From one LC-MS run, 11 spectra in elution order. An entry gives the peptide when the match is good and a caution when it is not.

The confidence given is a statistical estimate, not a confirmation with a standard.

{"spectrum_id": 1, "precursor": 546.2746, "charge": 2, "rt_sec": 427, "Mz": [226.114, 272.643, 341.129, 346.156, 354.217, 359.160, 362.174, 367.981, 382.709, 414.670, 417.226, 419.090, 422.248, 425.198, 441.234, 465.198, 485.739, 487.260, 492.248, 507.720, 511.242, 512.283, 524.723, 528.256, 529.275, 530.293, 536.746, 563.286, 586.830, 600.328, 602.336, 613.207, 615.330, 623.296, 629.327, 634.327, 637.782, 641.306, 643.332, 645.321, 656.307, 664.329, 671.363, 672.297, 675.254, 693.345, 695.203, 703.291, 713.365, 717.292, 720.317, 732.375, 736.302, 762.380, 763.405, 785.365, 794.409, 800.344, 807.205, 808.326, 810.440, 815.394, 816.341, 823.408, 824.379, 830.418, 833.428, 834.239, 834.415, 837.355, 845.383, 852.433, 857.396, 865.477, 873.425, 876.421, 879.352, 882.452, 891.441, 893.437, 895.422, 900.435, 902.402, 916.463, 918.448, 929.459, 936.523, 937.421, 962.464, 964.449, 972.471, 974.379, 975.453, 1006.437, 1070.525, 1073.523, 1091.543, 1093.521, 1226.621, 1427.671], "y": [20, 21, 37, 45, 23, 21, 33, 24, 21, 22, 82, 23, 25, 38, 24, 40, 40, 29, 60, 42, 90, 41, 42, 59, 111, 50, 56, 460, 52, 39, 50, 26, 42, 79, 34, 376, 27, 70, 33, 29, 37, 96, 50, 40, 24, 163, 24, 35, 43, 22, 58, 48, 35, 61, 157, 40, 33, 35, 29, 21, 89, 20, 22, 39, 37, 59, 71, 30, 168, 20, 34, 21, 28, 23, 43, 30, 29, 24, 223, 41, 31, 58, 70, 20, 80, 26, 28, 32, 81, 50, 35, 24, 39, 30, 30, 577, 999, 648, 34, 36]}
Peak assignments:
563.29: y5
634.33: y6
833.43: y8
417.23: y8++
962.46: y9
529.28: b5
713.37: b7
362.17: y3-NH3
511.24: b5-H2O
852.43: b8-NH3
1091.54: prec
Potential peptides:
#1 EEAKAPSRGF: 0.55

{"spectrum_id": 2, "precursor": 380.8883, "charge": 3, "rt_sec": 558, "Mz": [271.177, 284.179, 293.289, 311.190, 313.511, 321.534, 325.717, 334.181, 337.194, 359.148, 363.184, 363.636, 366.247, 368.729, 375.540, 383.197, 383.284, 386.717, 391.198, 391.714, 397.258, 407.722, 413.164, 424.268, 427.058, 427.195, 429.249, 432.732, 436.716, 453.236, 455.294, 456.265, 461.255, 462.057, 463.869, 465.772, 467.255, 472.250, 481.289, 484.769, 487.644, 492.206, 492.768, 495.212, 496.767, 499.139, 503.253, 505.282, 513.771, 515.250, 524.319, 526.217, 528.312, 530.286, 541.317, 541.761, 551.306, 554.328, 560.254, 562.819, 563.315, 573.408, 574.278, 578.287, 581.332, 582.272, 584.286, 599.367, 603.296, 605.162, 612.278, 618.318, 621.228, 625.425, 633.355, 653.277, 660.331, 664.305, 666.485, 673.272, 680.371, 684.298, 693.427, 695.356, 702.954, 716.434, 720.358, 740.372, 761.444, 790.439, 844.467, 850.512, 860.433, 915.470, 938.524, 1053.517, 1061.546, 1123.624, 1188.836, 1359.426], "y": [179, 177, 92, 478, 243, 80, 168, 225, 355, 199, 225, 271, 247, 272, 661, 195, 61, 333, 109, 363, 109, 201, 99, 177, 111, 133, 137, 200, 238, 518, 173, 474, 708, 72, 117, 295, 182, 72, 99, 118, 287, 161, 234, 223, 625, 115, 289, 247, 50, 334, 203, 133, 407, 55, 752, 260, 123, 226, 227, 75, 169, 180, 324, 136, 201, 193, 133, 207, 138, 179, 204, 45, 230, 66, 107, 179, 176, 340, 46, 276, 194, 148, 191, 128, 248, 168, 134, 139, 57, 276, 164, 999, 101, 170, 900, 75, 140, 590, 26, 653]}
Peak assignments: none
Potential peptides: not identified

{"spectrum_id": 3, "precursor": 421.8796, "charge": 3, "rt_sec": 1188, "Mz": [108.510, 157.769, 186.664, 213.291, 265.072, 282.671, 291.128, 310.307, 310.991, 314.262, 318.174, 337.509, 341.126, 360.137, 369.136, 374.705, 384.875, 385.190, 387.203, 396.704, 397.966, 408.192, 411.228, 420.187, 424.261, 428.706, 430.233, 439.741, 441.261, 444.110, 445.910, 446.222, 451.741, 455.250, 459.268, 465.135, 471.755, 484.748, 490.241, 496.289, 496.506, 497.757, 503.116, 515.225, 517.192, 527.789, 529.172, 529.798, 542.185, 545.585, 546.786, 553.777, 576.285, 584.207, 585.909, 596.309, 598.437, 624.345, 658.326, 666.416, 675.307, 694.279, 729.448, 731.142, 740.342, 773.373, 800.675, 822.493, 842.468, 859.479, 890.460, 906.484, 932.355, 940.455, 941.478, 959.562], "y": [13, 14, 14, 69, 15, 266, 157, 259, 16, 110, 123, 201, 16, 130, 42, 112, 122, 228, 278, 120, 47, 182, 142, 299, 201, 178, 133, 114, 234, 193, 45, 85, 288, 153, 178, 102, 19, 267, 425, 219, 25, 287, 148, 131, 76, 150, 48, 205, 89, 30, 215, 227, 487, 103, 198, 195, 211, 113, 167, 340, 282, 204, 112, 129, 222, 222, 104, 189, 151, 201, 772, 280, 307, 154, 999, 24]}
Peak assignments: none
Potential peptides: unidentified

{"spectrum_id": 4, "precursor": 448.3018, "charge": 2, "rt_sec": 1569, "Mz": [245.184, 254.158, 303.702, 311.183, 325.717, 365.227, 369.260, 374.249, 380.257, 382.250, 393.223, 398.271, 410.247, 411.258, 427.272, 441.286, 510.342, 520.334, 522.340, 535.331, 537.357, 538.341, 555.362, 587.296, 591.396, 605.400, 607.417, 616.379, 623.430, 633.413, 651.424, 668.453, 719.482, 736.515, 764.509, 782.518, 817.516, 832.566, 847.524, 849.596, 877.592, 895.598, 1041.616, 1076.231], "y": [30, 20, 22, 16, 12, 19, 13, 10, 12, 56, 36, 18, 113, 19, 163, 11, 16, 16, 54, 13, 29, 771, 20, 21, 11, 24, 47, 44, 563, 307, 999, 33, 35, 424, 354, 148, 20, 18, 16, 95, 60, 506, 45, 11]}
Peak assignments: none
Potential peptides: unassigned

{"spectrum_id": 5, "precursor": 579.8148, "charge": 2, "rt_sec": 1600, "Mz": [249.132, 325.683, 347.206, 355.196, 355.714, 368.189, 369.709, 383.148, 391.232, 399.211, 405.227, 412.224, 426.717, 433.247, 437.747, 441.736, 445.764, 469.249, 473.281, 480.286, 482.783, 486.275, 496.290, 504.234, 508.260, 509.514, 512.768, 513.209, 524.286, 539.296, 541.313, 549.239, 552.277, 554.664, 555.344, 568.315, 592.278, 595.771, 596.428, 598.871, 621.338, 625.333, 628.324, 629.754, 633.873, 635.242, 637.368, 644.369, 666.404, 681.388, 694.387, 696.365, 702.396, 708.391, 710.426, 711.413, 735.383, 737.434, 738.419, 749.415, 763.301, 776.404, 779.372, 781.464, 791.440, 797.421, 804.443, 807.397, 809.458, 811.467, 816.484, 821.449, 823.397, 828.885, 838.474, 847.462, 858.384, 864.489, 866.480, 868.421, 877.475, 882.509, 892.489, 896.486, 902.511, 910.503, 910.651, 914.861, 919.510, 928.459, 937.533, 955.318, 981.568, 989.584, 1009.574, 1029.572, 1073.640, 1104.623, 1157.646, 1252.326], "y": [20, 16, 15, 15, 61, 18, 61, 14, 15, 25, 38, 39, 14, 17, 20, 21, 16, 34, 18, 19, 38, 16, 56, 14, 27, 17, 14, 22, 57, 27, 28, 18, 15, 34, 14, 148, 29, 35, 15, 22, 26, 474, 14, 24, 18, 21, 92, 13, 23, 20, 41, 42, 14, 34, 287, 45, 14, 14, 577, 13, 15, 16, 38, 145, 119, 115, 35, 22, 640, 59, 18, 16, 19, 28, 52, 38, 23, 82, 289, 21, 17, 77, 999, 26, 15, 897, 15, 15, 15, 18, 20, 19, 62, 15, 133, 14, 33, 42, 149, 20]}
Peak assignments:
249.13: y2
804.44: y9
355.20: b3
412.22: b4
469.25: b5
568.32: b6
625.33: b7
738.42: b8
369.71: b8++
809.46: b9
405.23: b9++
910.50: b10
1009.57: b11
791.44: b9-H2O
892.49: b10-H2O
496.29: b11-H2O++
710.43: a8
781.46: a9
882.51: a10
981.57: a11
524.29: internal PRGGVG
Potential peptides:
#1 TPRGGVGIATVM: 0.95
PTMs: none

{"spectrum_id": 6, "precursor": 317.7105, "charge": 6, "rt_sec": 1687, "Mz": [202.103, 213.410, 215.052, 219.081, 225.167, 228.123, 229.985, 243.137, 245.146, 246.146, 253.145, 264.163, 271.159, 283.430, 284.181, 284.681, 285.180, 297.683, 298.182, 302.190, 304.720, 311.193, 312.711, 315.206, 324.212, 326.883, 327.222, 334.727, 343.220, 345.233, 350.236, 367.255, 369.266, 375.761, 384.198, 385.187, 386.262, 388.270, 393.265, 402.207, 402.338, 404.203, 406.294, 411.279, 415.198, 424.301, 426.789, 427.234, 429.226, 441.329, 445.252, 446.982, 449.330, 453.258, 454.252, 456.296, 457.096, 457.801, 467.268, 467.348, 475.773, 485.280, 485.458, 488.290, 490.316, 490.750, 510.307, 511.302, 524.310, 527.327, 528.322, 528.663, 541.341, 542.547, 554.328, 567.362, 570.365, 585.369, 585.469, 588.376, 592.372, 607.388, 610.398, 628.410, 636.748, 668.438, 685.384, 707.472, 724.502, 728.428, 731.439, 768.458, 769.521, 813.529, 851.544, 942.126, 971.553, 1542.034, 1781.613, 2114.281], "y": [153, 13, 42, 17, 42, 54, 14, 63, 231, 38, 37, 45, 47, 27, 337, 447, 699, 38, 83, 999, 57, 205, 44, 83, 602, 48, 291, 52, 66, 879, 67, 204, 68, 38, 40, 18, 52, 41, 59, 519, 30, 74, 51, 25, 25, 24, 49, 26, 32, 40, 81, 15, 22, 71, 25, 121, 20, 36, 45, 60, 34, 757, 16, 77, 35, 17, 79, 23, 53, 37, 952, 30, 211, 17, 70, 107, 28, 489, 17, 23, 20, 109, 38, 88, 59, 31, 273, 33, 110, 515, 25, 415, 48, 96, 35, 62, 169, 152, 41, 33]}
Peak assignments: none
Potential peptides: not identified

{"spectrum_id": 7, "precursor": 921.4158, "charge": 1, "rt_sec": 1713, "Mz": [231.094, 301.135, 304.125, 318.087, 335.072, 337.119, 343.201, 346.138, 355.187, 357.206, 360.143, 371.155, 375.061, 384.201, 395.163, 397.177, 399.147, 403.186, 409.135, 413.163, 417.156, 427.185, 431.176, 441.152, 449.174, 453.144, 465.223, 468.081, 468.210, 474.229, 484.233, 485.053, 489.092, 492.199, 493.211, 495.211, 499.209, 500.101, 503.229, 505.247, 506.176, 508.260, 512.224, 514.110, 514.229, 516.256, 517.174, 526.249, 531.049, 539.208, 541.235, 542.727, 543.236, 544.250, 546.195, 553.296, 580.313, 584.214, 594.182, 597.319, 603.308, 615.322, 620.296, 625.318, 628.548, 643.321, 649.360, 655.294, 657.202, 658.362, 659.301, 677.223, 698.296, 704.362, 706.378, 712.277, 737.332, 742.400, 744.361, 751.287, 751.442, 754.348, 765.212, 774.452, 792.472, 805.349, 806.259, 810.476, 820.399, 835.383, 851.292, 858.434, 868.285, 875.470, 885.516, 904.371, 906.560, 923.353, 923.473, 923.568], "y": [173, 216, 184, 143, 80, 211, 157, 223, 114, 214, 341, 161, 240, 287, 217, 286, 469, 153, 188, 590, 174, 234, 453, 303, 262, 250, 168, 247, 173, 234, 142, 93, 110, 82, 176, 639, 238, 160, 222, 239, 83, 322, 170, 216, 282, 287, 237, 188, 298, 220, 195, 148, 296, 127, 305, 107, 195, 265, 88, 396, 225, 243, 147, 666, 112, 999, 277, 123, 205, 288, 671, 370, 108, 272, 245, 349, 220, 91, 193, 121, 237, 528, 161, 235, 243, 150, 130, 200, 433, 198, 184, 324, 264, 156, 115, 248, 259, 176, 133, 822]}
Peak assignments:
820.40: y7
231.09: b2
360.14: b3
431.18: b4
546.20: b5
677.22: b6
413.16: b4-H2O
904.37: prec-NH3
Potential peptides:
#1 TEEADMIL: 0.90
PTMs: none

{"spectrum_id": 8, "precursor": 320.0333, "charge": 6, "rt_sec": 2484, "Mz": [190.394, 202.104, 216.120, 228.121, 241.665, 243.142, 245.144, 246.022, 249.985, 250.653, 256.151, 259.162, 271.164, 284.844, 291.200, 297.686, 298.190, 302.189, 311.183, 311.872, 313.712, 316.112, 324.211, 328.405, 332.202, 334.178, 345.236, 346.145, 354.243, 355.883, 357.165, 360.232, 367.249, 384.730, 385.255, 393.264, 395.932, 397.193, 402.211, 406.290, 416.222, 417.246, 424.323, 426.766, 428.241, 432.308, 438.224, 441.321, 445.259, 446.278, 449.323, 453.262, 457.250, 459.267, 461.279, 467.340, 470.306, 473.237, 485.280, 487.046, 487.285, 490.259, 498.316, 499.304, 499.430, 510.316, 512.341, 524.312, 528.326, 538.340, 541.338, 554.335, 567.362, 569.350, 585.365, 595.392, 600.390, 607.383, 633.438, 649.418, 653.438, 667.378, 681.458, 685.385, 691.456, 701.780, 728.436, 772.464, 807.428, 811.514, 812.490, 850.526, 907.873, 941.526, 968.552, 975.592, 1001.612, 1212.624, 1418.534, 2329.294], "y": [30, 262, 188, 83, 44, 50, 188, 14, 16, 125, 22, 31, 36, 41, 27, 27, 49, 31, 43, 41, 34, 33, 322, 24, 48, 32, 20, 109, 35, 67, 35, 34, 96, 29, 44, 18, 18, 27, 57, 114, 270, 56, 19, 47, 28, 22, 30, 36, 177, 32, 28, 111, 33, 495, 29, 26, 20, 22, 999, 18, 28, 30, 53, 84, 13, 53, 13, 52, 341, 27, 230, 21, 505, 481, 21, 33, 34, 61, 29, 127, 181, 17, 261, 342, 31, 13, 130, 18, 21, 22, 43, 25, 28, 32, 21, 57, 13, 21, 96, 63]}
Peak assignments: none
Potential peptides: not identified

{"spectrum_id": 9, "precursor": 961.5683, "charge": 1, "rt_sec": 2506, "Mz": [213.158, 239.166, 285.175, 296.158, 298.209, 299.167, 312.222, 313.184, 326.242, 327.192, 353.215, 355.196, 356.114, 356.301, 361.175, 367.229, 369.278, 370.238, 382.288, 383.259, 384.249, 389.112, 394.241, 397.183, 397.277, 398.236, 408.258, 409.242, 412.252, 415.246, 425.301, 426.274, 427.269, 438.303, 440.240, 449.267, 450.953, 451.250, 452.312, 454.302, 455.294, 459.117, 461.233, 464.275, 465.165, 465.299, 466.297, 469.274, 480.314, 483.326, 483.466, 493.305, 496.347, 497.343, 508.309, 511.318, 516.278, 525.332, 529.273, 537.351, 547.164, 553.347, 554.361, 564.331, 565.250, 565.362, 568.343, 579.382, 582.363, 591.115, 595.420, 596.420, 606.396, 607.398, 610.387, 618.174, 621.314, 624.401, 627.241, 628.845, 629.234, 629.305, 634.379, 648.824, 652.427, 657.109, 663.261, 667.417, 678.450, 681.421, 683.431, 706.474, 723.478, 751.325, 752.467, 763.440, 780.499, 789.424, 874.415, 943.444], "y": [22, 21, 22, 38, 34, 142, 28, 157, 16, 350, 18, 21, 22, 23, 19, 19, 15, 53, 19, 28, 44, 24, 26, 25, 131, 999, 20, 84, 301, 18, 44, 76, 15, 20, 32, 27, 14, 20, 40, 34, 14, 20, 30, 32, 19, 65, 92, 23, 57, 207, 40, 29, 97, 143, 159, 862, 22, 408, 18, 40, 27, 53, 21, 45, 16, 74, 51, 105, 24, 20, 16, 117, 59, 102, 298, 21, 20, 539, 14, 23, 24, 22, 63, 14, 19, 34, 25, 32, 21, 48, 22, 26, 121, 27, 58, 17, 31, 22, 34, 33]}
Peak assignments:
451.25: y4
564.33: y5
763.44: y7
327.19: b3
398.24: b4
511.32: b5
624.40: b6
723.48: b7
780.50: b8
493.31: b5-H2O
606.40: b6-H2O
370.24: a4
483.33: a5
213.16: internal IV
298.21: internal ALI
299.17: internal VQA
313.18: internal QAL
326.24: internal LIV
383.26: internal LIVG
397.28: internal ALIV
412.25: internal VQAL
Potential peptides:
#1 VVQALIVGY: 0.95
PTMs: none

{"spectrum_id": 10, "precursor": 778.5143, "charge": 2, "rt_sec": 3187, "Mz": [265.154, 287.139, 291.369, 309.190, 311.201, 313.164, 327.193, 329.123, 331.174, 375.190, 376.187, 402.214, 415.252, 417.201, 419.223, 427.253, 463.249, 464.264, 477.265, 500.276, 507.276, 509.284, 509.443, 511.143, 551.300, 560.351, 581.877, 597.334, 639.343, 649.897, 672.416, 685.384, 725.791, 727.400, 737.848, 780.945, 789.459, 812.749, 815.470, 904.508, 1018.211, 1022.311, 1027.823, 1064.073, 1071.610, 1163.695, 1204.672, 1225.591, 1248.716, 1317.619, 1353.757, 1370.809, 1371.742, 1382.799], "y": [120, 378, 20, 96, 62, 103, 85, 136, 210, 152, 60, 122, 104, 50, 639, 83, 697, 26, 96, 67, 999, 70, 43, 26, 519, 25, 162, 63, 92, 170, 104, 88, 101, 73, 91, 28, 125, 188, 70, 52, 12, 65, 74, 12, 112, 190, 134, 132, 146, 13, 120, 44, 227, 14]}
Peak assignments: none
Potential peptides: no peptide assigned

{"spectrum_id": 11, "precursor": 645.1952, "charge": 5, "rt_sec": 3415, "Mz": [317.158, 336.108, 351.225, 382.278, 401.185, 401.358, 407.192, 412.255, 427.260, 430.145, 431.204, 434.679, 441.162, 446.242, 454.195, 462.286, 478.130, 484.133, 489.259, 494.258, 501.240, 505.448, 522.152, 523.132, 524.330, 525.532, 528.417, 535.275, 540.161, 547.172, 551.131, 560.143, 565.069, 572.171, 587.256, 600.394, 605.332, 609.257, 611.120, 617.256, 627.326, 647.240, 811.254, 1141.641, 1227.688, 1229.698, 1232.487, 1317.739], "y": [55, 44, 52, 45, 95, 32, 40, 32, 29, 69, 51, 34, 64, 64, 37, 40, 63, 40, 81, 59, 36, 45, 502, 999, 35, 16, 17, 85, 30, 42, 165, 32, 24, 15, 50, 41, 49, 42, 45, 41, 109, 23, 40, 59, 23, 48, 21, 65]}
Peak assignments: none
Potential peptides: unidentified

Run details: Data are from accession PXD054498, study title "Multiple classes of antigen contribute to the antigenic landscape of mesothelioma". Organism: Homo sapiens. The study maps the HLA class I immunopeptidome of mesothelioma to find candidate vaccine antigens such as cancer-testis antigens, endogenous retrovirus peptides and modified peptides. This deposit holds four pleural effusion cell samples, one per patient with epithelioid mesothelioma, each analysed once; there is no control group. Was there a digestion step? No, the peptides were measured without protease treatment. MS instrument: Bruker Daltonics timsTOF series.